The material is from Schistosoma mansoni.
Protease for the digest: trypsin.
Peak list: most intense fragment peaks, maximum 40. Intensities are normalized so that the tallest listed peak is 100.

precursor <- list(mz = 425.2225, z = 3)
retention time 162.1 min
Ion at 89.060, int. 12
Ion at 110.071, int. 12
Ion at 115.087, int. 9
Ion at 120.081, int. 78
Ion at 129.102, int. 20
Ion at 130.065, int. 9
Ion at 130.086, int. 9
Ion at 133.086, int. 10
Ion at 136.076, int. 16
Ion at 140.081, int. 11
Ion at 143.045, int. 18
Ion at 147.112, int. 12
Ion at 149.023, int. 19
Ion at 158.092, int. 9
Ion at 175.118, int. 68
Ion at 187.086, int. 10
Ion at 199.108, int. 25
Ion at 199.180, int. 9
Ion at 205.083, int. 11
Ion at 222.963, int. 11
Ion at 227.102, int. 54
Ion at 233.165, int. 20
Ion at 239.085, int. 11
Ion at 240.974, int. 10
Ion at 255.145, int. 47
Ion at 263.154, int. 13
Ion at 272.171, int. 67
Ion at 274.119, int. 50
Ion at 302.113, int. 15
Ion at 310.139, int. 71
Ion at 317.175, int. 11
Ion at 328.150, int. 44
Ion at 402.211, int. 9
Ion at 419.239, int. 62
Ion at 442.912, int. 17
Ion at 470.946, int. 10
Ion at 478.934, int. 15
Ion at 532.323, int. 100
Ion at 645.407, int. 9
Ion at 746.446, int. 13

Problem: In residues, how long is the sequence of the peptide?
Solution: Number of residues: 10.

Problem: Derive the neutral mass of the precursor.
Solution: Taking the proton mass 1.00728 off the m/z and then multiplying by 3 gives 1272.646 Da.

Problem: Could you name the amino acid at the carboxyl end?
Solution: R, arginine.

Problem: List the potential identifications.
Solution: {"DWPETILFPR": "99%"}

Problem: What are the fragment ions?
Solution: 120.081: F immonium; 158.092: y1-NH3; 175.118: y1; 199.108: internal-PE-CO; 227.102: internal-PE; 255.145: y2-NH3; 272.171: y2; 274.119: a2; 302.113: b2; 310.139: internal-PET-H2O; 328.150: internal-PET; 402.211: y3-NH3; 419.239: y3; 532.323: y4; 645.407: y5

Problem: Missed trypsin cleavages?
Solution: No, none.